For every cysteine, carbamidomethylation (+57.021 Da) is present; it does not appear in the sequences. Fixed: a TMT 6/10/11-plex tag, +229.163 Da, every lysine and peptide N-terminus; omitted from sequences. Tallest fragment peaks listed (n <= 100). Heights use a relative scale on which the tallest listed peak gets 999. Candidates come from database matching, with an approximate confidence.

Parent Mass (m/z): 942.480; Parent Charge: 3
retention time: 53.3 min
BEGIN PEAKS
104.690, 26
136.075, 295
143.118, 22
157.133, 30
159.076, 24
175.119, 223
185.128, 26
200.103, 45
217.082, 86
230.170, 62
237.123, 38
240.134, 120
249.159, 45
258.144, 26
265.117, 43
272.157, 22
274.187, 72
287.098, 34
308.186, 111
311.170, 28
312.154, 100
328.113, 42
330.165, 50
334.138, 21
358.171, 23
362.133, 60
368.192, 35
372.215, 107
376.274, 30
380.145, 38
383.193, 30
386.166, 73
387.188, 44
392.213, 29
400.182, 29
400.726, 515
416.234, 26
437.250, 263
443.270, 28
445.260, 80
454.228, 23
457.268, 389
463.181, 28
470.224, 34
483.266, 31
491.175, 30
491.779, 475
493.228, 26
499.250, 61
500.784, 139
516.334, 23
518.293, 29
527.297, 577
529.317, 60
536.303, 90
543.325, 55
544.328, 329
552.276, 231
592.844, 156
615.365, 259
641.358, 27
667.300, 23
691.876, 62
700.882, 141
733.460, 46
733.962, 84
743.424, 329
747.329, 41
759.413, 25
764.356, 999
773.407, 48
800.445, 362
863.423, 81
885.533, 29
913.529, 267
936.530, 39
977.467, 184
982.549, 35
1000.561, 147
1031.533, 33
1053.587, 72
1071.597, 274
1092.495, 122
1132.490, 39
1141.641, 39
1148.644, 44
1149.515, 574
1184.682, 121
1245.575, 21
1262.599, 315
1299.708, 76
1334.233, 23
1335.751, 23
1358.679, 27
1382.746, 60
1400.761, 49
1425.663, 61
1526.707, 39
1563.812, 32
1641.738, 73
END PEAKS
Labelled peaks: y1 = 175.12 | y2 = 274.19 | y3 = 437.25 | y4 = 552.28 | y5 = 667.30 | y6 = 764.36 | y7 = 863.42 | y8 = 977.47 | y9 = 1092.50 | y10 = 1149.52 | y11 = 1262.60 | y12 = 1425.66 | y13 = 1526.71 | y14 = 1641.74 | b3 = 445.26 | b4 = 544.33 | b5 = 615.37 | b6 = 743.42 | b7 = 800.45 | b8 = 913.53 | b9 = 1000.56 | b10 = 1071.60 | b11 = 1184.68 | b12 = 1299.71 | b13 = 1400.76 | b14 = 1563.81 | y6-NH3 = 747.33 | y10-NH3 = 1132.49 | y11-NH3 = 1245.58 | b9-H2O = 982.55 | b10-H2O = 1053.59 | b13-H2O = 1382.75 | a4 = 516.33 | a8 = 885.53 | internal AI-CO = 157.13 | internal SA = 159.08 | internal AI = 185.13 | internal AQ = 200.10 | internal N[Deamidated]T = 217.08 | internal TY-CO = 237.12 | internal GLS-H2O = 240.13 | internal GLS = 258.14 | internal TY = 265.12 | internal GDN = 287.10 | internal NVP = 311.17 | internal VPD = 312.15 | internal PDD = 328.11 | internal IN[Deamidated]T = 330.17 | internal N[Deamidated]TY-H2O = 362.13 | internal N[Deamidated]TY = 380.15 | internal GDNV = 386.17 | internal SAIN[Deamidated] = 387.19 | internal IGDN = 400.18 | internal PDDY = 491.18 | internal IN[Deamidated]TY = 493.23 | imm Y = 136.08 | whole tag = 230.17
Putative peptide: SGAVAQGLSAIN[Deamidated]TYIGDNVPDDYVR - firm
Mods: deamidation on N12; Calculated monoisotopic mass: 2824.4082 Da; Matched intensity: 65%; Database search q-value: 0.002; Protein's organism: Oceanidesulfovibrio marinus; Residues the ladder does not order: S1-A3

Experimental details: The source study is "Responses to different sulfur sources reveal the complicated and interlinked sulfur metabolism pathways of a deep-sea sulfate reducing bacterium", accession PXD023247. The sample is from Oceanidesulfovibrio marinus. Experimental condition: run type: fraction series; strain: CS1; material: cells. The protease here was trypsin. Setup: Q Exactive Plus, HCD.